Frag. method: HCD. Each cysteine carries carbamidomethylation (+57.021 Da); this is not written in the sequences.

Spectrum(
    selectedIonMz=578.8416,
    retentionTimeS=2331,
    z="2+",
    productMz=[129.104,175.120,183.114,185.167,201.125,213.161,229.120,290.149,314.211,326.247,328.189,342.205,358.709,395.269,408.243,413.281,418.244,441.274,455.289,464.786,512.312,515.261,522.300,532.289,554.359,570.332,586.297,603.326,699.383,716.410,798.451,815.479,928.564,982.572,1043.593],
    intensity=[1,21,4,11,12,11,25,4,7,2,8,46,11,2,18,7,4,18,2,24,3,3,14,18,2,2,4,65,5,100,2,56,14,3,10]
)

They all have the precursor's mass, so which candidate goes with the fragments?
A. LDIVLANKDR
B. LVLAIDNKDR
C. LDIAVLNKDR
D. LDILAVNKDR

A
Matched b and y ion counts: 18 for A, 9 for B, 14 for C and 14 for D.

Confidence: confident, 99%
Labelled peaks: y6 at 716.410, y5 at 603.326, y7 at 815.479, b3 at 342.205, b2 at 229.120, y8^2 at 464.786, y1 at 175.120, y7^2 at 408.243, y4 at 532.289, b4 at 441.274, y9^2 at 522.300, y8 at 928.564, a2 at 201.125, y6^2 at 358.709, IV-CO internal at 185.167, IV internal at 213.161, y9 at 1043.593, DIV internal at 328.189, a3 at 314.211, a4 at 413.281, y6-NH3 at 699.383, y2 at 290.149, y3 at 418.244, y5-NH3 at 586.297, b9 at 982.572, y4-NH3 at 515.261, y7-NH3 at 798.451, precursor-NH3^2 at 570.332, b5 at 554.359, IVL internal at 326.247